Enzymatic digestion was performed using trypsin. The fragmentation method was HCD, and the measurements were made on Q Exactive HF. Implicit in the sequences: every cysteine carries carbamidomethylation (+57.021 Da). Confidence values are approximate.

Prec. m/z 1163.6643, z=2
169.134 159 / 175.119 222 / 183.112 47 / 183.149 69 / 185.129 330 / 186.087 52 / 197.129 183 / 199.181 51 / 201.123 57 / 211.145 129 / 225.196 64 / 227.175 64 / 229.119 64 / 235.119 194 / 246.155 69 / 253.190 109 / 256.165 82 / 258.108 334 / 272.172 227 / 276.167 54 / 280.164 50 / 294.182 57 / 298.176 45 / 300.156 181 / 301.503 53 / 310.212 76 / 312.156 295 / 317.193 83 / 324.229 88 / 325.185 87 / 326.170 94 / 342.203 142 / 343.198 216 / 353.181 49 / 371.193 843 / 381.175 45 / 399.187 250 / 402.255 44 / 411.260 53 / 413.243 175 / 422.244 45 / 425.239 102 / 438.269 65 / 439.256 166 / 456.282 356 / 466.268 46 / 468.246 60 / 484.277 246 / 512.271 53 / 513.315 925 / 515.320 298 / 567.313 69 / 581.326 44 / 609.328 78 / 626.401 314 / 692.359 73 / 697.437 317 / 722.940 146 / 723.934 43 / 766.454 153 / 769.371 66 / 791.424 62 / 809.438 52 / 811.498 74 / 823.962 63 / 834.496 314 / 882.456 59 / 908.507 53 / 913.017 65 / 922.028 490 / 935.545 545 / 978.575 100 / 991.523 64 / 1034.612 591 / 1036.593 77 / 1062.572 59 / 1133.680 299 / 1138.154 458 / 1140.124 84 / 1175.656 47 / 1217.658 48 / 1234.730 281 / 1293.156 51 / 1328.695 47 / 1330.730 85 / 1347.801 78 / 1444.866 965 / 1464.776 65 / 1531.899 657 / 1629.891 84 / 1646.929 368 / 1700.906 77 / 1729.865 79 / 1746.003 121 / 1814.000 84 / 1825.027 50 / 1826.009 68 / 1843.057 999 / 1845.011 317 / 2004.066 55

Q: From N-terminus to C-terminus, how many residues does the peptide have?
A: Its length is 23 residues.

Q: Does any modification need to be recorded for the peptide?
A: Nope.

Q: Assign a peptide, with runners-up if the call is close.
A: LAADLPVDSPLTVVTHALPVAAR
Probability: 99%
Could also be: nothing close

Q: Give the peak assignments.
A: 169.134 = PV-CO internal, 175.119 = y1, 183.112 = TV-H2O internal, 183.149 = LP-CO internal, 185.129 = b2, 197.129 = PV internal, 201.123 = TV internal, 211.145 = LP internal, 229.119 = DL internal, 246.155 = y2, 256.165 = b3, 258.108 = AAD internal, 280.164 = SPL-H2O internal, 298.176 = SPL internal, 300.156 = ADL internal, 310.212 = LPV internal, 312.156 = PVD internal, 317.193 = y3, 326.170 = DLP internal, 343.198 = a4, 353.181 = b4-H2O, 371.193 = b4, 399.187 = PVDS internal, 411.260 = PLTV internal, 425.239 = DLPV internal, 456.282 = a5, 466.268 = b5-H2O, 484.277 = b5, 513.315 = y5, 581.326 = b6, 609.328 = PVDSPL internal, 626.401 = y6, 697.437 = y7, 722.940 = y14²⁺, 766.454 = y15²⁺, 823.962 = y16²⁺, 834.496 = y8, 882.456 = b9, 913.017 = y18-H2O²⁺, 922.028 = y18²⁺, 935.545 = y9, 978.575 = y19²⁺, 1034.612 = y10, 1133.680 = y11, 1234.730 = y12, 1347.801 = y13, 1444.866 = y14, 1531.899 = y15, 1629.891 = b16, 1646.929 = y16, 1700.906 = b17, 1746.003 = y17, 1814.000 = b18, 1825.027 = y18-H2O, 1826.009 = y18-NH3, 1843.057 = y18